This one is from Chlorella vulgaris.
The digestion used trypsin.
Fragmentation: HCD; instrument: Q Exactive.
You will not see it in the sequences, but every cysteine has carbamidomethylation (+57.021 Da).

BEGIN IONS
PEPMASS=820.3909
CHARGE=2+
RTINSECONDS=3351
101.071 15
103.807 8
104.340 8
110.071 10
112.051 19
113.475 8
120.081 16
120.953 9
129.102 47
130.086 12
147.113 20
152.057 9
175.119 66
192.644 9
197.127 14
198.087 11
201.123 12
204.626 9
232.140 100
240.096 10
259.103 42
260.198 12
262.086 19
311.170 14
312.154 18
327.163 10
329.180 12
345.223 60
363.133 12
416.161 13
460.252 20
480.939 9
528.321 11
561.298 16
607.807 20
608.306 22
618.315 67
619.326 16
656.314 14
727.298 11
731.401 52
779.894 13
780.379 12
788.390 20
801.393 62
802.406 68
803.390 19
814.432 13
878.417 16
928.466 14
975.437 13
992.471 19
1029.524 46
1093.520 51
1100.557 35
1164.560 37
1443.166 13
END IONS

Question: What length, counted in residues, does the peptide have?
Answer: Number of residues: 15.

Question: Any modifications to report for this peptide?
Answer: Yes (oxidation on M4 and oxidation on M8).

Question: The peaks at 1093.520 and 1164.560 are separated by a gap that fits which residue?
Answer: The gap is 71.040, which matches alanine (A), residue mass 71.037.

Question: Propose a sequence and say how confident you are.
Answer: LTNM(+15.99)ATNM(+15.99)LGTDIGR, 99%

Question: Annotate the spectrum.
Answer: y1 at 175.12, b2-H2O at 197.13, y2 at 232.14, internal NM(+15.99) at 262.09, b3-H2O at 311.17, b3-NH3 at 312.15, b3 at 329.18, y3 at 345.22, internal TNM(+15.99) at 363.13, y4 at 460.25, y5 at 561.30, y6 at 618.32, y12^2 at 656.31, y7 at 731.40, precursor-CH4SO^2 at 788.39, y9-NH3 at 975.44, y9 at 992.47, y10-CH4SO at 1029.52, y10 at 1093.52, y11 at 1164.56

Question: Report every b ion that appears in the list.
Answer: b3.

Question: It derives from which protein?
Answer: Uncharacterized protein (D9Q98_001740, A0A9D4TWB2), residues 139 to 153.

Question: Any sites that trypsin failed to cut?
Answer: None.